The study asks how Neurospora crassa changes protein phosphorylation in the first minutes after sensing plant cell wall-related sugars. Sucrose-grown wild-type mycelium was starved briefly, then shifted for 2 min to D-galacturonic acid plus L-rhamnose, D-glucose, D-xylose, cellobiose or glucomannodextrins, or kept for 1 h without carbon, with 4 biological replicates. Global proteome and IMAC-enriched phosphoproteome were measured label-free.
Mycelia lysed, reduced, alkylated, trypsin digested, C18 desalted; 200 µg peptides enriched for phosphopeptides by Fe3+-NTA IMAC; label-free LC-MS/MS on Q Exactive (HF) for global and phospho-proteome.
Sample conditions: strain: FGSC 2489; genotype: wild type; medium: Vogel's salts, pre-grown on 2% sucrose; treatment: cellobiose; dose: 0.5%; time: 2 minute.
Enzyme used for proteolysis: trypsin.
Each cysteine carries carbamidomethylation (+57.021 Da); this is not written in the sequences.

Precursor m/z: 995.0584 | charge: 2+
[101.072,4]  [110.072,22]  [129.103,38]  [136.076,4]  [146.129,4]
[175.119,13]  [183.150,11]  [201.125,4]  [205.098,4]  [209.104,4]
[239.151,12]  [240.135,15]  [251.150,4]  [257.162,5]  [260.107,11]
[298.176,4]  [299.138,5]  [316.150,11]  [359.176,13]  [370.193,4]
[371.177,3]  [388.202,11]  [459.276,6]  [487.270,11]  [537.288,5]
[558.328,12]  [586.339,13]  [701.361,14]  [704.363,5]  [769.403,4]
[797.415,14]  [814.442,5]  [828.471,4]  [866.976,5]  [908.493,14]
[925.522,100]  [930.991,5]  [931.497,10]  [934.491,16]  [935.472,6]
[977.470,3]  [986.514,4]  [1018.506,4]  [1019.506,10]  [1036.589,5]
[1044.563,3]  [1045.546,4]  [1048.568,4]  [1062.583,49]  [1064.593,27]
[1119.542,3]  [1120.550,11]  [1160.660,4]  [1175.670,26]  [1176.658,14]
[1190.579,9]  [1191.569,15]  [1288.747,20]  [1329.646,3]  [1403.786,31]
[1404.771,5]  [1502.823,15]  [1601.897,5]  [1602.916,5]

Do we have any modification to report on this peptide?
Modifications to report: none.

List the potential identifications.
KQMVVDILHPNRPNISK
Confidence: 0.99

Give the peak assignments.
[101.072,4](imm Q)  [110.072,22](imm H)  [129.103,38](y1-H2O)  [136.076,4](none)  [146.129,4](none)
[175.119,13](none)  [183.150,11](none)  [201.125,4](IS internal)  [205.098,4](none)  [209.104,4](none)
[239.151,12](b2-H2O)  [240.135,15](b2-NH3)  [251.150,4](LH internal)  [257.162,5](b2)  [260.107,11](QM internal)
[298.176,4](none)  [299.138,5](none)  [316.150,11](none)  [359.176,13](QMV internal)  [370.193,4](b3-H2O)
[371.177,3](b3-NH3)  [388.202,11](b3)  [459.276,6](a4)  [487.270,11](b4)  [537.288,5](none)
[558.328,12](y5)  [586.339,13](b5)  [701.361,14](b6)  [704.363,5](none)  [769.403,4](none)
[797.415,14](b7-NH3)  [814.442,5](b7)  [828.471,4](y7)  [866.976,5](y15 2+)  [908.493,14](y8-NH3)
[925.522,100](y8)  [930.991,5](y16 2+)  [931.497,10](y16 2+ iso1)  [934.491,16](none)  [935.472,6](none)
[977.470,3](none)  [986.514,4](none)  [1018.506,4](none)  [1019.506,10](none)  [1036.589,5](none)
[1044.563,3](y9-H2O)  [1045.546,4](y9-NH3)  [1048.568,4](none)  [1062.583,49](y9)  [1064.593,27](b9)
[1119.542,3](none)  [1120.550,11](none)  [1160.660,4](none)  [1175.670,26](y10)  [1176.658,14](none)
[1190.579,9](none)  [1191.569,15](none)  [1288.747,20](y11)  [1329.646,3](none)  [1403.786,31](y12)
[1404.771,5](none)  [1502.823,15](y13)  [1601.897,5](y14)  [1602.916,5](none)

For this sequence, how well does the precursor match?
The calculated m/z equals 995.0568; accordingly, the error equals +1.7 ppm.

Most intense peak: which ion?
For m/z 925.522, the assignment is y8: the last 8 residues (PNRPNISK), charge 1+.

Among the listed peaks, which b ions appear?
b2, b3, b4, b5, b6, b7 and b9.

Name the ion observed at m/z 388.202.
The peak at m/z 388.202 belongs to b3, i.e. the first 3 residues (KQM), charge 1+.